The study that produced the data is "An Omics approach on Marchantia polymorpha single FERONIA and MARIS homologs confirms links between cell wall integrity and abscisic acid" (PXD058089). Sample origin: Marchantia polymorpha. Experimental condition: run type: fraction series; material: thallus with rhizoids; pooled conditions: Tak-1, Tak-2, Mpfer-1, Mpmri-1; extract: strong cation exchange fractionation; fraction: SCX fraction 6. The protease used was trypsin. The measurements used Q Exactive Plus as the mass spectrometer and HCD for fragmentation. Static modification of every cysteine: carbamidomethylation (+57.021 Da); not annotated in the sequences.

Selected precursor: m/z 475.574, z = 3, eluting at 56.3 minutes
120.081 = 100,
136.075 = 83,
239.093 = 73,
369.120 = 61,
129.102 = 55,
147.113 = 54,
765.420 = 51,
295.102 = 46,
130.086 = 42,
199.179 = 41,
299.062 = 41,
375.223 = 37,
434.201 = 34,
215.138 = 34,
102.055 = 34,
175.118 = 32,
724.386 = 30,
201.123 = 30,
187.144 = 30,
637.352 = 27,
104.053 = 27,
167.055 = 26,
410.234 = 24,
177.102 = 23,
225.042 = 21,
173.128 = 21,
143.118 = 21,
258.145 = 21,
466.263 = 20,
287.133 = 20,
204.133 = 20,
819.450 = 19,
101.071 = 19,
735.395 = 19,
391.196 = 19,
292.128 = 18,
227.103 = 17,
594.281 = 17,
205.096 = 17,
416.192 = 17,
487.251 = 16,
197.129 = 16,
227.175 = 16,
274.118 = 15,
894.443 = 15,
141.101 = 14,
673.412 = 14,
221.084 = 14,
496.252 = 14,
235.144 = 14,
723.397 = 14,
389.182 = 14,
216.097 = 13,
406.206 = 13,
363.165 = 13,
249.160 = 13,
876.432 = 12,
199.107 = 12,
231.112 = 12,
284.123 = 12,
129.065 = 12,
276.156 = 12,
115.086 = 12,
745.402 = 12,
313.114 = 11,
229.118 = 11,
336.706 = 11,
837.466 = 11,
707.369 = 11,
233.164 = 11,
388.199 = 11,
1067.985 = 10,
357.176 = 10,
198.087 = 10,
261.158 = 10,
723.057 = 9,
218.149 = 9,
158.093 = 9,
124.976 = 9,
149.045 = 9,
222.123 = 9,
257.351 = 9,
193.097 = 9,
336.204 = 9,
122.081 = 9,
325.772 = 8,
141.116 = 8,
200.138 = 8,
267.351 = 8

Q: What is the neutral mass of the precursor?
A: 1423.700 Da, the result of (m/z minus 1.00728) times 3.

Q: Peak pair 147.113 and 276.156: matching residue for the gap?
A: The match is glutamate (E): gap 129.043, residue mass 129.043.

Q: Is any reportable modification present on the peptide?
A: The answer is no.

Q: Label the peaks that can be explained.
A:
ion	m/z
y(1)+ +K	147.11
y(2)+ +E	276.16
y(3)+ +V	375.22
y(5)+ +YV	637.35
y(7)+ +GA	765.42
y(8)+ +E	894.44
y(9)++ +P	496.25
b(2)+ +FG	205.10
b(3)+ +S	292.13
b(4)+ +A	363.17
b(5)+ +A	434.20
y(1)-H2O+	129.10
y(1)-NH3+	130.09
y(2)-H2O+	258.15
y(8)-H2O+	876.43
y(9)-H2O++	487.25
b(3)-H2O+	274.12
b(5)-H2O+	416.19
a(2)+	177.10
a(5)+	406.21
internal-GSA-H2O	198.09
internal-GSA	216.10
internal-PEG	284.12
internal-GSAA	287.13
internal-GAYV	391.20
immonium E	102.06
immonium F	120.08
immonium Y	136.08

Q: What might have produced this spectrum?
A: {"FGSAAPEGAYVVEK": 0.99}

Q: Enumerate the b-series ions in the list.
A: b2, b3, b4 and b5.

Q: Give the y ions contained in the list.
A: y1, y2, y3, y5, y7, y8 and y9.

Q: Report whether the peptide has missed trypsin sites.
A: Zero.

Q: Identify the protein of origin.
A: Bet v I/Major latex protein domain-containing protein (AXG93_1847s1210, A0A176VFM2), residues 57 to 70.